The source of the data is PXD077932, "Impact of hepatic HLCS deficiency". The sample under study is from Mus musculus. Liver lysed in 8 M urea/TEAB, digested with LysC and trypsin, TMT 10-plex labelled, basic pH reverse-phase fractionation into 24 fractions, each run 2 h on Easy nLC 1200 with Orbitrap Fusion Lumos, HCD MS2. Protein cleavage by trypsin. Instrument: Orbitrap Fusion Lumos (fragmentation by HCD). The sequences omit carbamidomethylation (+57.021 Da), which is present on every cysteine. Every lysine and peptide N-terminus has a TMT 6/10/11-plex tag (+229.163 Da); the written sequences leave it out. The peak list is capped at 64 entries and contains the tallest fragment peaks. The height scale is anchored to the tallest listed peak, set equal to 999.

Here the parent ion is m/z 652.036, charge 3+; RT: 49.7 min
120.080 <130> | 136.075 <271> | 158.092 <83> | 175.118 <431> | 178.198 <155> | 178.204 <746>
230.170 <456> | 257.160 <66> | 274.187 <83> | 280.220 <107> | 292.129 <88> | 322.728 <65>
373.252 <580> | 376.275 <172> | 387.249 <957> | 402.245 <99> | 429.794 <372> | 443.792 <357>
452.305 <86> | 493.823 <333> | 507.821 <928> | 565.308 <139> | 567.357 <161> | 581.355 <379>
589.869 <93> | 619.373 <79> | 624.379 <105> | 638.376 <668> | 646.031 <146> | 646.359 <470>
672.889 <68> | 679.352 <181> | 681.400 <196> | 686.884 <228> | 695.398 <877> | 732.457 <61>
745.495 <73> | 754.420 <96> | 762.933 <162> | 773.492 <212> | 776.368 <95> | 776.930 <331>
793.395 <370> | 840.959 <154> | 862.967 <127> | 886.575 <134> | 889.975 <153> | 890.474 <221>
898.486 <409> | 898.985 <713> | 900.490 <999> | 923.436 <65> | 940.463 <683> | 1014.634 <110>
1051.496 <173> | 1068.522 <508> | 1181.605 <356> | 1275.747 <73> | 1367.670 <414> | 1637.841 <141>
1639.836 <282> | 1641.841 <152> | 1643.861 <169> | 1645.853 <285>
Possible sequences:
  KGEIQFNNYQVR (almost certain)
Mods: only the fixed ones | Elemental formula: C82[13C]8H142N22[15N]2O24 | Bonds covered: 11 of 11 | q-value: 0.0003 | Order not fixed by the main ion series: none
Marked peaks:
- 120.080: imm F
- 136.075: imm Y
- 158.092: y1-NH3
- 175.118: y1
- 230.170: cleaved tag
- 257.160: y2-NH3
- 274.187: y2
- 292.129: int(YQ)
- 322.728: b2++
- 387.249: b3++
- 402.245: y3
- 443.792: b4++
- 507.821: b5++
- 565.308: y4
- 581.355: b6++
- 638.376: b7++
- 646.031: prec-H2O+++
- 646.359: prec-NH3+++
- 679.352: y5
- 686.884: b8-NH3++
- 695.398: b8++
- 745.495: a3
- 773.492: b3
- 776.368: y6-NH3
- 776.930: b9++
- 793.395: y6
- 840.959: b10++
- 886.575: b4
- 923.436: y7-NH3
- 940.463: y7
- 1014.634: b5
- 1051.496: y8-NH3
- 1068.522: y8
- 1181.605: y9
- 1275.747: b7
- 1367.670: y11